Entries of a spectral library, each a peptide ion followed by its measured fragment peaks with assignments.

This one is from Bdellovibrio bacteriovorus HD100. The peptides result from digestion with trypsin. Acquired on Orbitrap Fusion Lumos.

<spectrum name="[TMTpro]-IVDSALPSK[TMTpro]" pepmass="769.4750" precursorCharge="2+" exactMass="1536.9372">
<masses>226.812 226.828 230.170 232.176 305.214 388.288 390.303 418.298 451.320 474.268 476.269 478.283 480.287 517.366 538.351 617.395 632.394 634.400 635.404 719.425 748.489 760.470 762.466 772.451 790.462 819.525 875.550 885.533 903.546 906.556 1021.584 1087.633 1120.652 1233.739 1308.787 1360.791 1376.812 1378.807 1379.818 1382.824</masses>
<heights>224 586 770 268 1241 238 1248 3319 1293 211 236 175 191 1286 434 212 2364 210 10000 1408 1614 504 671 679 4460 543 705 163 5331 1534 881 183 1106 306 285 146 1380 1257 1391 1126</heights>
<ann>"" "" "" "" "tag ion" "" "a1" "b1" "y1" "" "" "" "" "b2" "y2" "y3-H2O" "b3" "" "y3" "b4" "y4" "p-H2O^2" "a5" "b5-H2O" "b5" "y5" "a6" "b6-H2O" "b6" "y6" "y7" "b8" "y8" "" "" "" "" "" "" ""</ann>
</spectrum>
P(correct): 99%